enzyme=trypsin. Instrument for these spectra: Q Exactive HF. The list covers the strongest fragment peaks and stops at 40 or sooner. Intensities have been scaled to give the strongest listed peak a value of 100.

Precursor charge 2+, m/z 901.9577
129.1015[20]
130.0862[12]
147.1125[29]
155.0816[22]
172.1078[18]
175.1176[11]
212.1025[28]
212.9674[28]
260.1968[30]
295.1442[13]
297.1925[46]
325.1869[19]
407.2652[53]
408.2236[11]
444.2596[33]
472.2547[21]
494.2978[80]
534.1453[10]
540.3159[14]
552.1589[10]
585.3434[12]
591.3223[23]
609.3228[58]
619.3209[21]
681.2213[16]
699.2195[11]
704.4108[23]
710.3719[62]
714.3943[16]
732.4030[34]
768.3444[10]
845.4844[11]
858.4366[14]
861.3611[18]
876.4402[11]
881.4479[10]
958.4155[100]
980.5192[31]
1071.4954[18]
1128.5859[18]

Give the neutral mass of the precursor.
It is 1801.901 Da, since (m/z − 1.00728) × 2 gives that value.

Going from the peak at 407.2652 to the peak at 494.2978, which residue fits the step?
They sit 87.0326 apart, and that matches serine (S) (residue mass 87.0320).

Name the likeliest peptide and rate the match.
GPGLFFILPC[Trioxidation]TDSFIK
Confidence in the match: strong

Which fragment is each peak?
147.1125 = y1 | 260.1968 = y2 | 407.2652 = y3 | 494.2978 = y4 | 609.3228 = y5 | 710.3719 = y6 | 861.3611 = y7 | 958.4155 = y8 | 1071.4954 = y9 | 155.0816 = b2 | 212.1025 = b3 | 325.1869 = b4 | 472.2547 = b5 | 619.3209 = b6 | 732.4030 = b7 | 845.4844 = b8 | 129.1015 = y1-18 | 130.0862 = y1-17 | 714.3943 = b7-18 | 297.1925 = a4 | 444.2596 = a5 | 704.4108 = a7 | 295.1442 = int(FF) | 552.1589 = int(PC[Trioxidation]TDS)